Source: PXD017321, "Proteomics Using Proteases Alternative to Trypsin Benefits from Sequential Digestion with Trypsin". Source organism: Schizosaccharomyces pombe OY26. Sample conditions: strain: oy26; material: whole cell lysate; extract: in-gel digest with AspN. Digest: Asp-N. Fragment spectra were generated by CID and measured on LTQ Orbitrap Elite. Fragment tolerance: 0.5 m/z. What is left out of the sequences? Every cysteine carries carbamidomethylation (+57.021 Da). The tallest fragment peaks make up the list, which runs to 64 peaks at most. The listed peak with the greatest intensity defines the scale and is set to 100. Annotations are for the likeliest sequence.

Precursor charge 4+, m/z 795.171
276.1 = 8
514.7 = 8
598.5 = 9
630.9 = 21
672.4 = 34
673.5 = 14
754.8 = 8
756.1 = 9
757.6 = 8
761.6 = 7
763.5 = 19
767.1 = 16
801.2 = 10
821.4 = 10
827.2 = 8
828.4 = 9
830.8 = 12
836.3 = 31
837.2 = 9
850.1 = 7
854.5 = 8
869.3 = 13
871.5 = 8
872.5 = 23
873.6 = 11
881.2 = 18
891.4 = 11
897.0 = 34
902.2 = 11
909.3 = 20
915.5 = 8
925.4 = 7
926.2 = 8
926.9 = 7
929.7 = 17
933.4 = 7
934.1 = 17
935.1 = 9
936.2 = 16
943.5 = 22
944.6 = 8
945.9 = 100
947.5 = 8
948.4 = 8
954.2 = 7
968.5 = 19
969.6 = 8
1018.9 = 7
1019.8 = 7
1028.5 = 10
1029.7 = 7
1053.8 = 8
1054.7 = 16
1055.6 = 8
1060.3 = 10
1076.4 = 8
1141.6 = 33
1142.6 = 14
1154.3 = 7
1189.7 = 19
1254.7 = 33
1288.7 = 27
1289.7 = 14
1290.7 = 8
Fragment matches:
276.1 → y2
672.4 → y6
872.5 → y8
943.5 → y9
828.4 → y15++
897.0 → y16++
598.5 → y16+++
945.9 → y17++
630.9 → y17+++
915.5 → b8
1028.5 → b9
514.7 → b9++
1141.6 → b10
1288.7 → b11
891.4 → b15++
836.3 → b22+++
902.2 → b24+++
968.5 → b26+++
854.5 → y8-H2O
925.4 → y9-H2O
673.5 → y6 isotope
873.6 → y8 isotope
944.6 → y9 isotope
1142.6 → b10 isotope
1289.7 → b11 isotope
Leading candidate: DSNTIREVLLFPHMKPEVQAAEPTVVKE, 0.99
Modifications: none
Monoisotopic mass: 3176.6540 Da
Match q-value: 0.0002
Order taken from the database: D1-V8, M14-K15, P16-Q19, A21-E22, P23-T24, K27-E28